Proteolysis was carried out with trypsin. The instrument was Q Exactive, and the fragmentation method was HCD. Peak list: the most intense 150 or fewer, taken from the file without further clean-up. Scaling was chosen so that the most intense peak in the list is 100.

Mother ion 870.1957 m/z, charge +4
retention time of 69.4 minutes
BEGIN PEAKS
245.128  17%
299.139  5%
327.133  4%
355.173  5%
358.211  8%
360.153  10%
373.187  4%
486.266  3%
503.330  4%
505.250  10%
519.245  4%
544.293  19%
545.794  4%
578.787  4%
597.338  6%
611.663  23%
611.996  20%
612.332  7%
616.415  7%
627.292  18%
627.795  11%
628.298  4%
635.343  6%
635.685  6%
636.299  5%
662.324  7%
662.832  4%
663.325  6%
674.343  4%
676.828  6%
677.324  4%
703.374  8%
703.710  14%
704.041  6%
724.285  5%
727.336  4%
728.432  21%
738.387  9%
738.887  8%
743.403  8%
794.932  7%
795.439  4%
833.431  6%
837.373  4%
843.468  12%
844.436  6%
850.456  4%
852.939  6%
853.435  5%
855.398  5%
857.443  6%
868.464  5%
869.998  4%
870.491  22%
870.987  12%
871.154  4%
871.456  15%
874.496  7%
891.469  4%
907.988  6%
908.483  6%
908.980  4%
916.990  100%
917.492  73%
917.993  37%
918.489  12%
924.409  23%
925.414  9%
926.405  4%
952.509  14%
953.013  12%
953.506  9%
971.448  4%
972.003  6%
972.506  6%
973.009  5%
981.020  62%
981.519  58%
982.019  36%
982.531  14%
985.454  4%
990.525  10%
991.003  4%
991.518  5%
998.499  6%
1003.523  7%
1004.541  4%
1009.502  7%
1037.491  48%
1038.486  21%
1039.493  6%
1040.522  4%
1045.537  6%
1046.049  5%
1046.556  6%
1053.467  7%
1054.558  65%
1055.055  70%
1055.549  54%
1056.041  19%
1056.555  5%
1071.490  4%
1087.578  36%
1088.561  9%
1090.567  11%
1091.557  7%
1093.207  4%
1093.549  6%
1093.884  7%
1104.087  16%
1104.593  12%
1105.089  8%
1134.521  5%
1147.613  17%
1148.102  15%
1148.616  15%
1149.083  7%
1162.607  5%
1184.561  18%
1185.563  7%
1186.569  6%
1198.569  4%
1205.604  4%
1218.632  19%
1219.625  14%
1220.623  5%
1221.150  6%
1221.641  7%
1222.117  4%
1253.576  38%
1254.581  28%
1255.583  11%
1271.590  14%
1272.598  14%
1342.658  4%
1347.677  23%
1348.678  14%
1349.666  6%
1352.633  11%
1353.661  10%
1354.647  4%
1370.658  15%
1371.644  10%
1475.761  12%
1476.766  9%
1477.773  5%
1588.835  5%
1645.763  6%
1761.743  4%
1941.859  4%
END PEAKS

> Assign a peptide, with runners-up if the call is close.
  TVIGDHGDELFSVFGAPFLKEGASEEEIRLSK	secure

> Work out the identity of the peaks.
916.990 is y16(2+) | 917.492 is y16(2+)+i | 1055.055 is y19(2+)+i | 1054.558 is y19(2+) | 981.020 is y18(2+) | 981.519 is y18(2+)+i | 1055.549 is y19(2+)+2i | 1037.491 is b10 | 1253.576 is b12-18 | 917.993 is y16(2+)+2i | 982.019 is y18(2+)+2i | 1254.581 is b12-18+i | 611.663 is y16(3+) | 924.409 is b9 | 1347.677 is y12 | 728.432 is y6-17 | 1038.486 is b10+i | 611.996 is y16(3+)+i | 1218.632 is y11 | 627.292 is b12-18(2+) | 1184.561 is b11 | 1147.613 is y21(2+) | 245.128 is internal PF | 1104.087 is y20(2+) | 1370.658 is b13 | 952.509 is y17(2+) | 1272.598 is b12+i | 1348.678 is y12+i | 1271.590 is b12 | 1219.625 is y11+i | 703.710 is y19(3+)+i | 918.489 is y16(2+)+3i | 953.013 is y17(2+)+i | 1104.593 is y20(2+)+i | 1475.761 is y13 | 627.795 is b12-18(2+)+i | 1352.633 is b13-18 | 1090.567 is y9 | 1255.583 is b12-18+2i | 925.414 is b9+i | 1476.766 is y13+i | 738.387 is y13(2+) | 1105.089 is y20(2+)+2i | 358.211 is internal PFL | 703.374 is y19(3+) | 738.887 is y13(2+)+i | 616.415 is y5 | 874.496 is y7 | 662.324 is b7-18 | 612.332 is y16(3+)+2i | 1093.884 is y30(3+)+2i | 794.932 is y14(2+) | 1185.563 is b11+i | 1093.549 is y30(3+)+i | 972.003 is y18-18(2+) | 704.041 is y19(3+)+2i | 907.988 is y16-18(2+) | 676.828 is b13-18(2+) | 635.343 is y17(3+) | 1645.763 is b16 | 1221.150 is y22(2+) | 908.483 is y16-18(2+)+i | 972.506 is y18-18(2+)+i | 1186.569 is b11+2i | 1045.537 is y19-18(2+) | 1039.493 is b10+2i | 1477.773 is y13+2i | 868.464 is y15(2+) | 1220.623 is y11+2i | 1588.835 is y14 | 973.009 is y18-18(2+)+2i | 636.299 is b12(2+) | 628.298 is b12-18(2+)+2i | 503.330 is y4 | 373.187 is internal FGAP | 519.245 is b10(2+) | 677.324 is b13-18(2+)+i | 1342.658 is a13 | 795.439 is y14(2+)+i | 674.343 is y12(2+) | 908.980 is y16-18(2+)+2i | 1093.207 is y30(3+) | 545.794 is y9(2+)

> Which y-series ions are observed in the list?
y4, y5, y7, y9, y11, y12, y13, y14, y15, y16, y17, y18, y19, y20, y21, y22 and y30.